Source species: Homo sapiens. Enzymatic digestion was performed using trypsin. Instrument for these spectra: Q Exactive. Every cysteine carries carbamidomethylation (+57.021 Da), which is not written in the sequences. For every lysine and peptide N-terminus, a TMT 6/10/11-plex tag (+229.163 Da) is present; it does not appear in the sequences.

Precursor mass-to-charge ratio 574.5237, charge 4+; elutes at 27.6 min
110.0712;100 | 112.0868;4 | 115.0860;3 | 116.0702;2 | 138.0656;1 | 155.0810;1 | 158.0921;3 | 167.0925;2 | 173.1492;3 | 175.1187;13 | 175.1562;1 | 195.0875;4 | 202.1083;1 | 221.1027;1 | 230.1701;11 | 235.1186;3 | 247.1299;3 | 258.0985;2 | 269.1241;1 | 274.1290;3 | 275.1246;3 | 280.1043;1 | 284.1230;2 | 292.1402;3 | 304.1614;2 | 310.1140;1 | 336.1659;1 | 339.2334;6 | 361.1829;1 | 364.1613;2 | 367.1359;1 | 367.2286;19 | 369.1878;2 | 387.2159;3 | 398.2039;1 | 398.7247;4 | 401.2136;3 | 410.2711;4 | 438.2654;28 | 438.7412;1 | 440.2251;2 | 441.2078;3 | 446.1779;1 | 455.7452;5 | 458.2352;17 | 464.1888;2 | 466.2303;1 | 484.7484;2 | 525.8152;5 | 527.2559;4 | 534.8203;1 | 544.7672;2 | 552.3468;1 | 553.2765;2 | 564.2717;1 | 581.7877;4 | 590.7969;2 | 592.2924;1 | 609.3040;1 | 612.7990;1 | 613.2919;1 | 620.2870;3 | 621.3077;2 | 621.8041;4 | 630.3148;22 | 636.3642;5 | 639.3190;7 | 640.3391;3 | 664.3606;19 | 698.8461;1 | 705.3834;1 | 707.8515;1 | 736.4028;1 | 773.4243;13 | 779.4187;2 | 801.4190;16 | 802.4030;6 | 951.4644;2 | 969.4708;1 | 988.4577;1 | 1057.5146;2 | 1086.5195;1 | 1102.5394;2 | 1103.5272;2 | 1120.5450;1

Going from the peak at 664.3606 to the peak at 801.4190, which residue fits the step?
The interval measures 137.0584 and matches histidine (H), residue mass 137.0589.

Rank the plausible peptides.
HAPEHHPGHGDRLS(ph)PGER
Assignment confidence: 0.99

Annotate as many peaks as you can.
110.07  imm H
112.09  imm R-NH3
155.08  internal PG
158.09  y1-NH3
167.09  internal GH-CO
175.12  y1
195.09  internal GH
230.17  tag ion
235.12  internal HP
247.13  internal HH-CO
275.12  internal HH
284.12  internal PGE
292.14  internal HPG
304.16  y2
310.11  internal HGD
339.23  a1
361.18  y3
364.16  internal PEH
367.14  internal GHGD
367.23  b1
398.72  y7-H3PO4^2
401.21  b5^2
410.27  a2
438.27  b2
440.23  y4-H2O
441.21  y4-NH3
458.24  y4
464.19  internal PGHGD
484.75  y9-H3PO4^2
527.26  y5-H3PO4
553.28  y10-H3PO4^2
581.79  y11-H3PO4^2
613.29  b14^3
620.29  internal PGHGDR
630.31  y12-H3PO4^2
636.36  a4
640.34  y6-H3PO4
664.36  b4
698.85  y13-H3PO4^2
773.42  a5
801.42  b5

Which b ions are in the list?
b1, b2, b4, b5 and b14.

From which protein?
Ubiquitin carboxyl-terminal hydrolase 42 (USP42, Q9H9J4), residues 994 to 1011.

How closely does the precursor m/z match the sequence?
Taking 574.5237 as the calculated m/z, the error equals 0.0 ppm.

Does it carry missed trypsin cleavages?
1 altogether: after R12.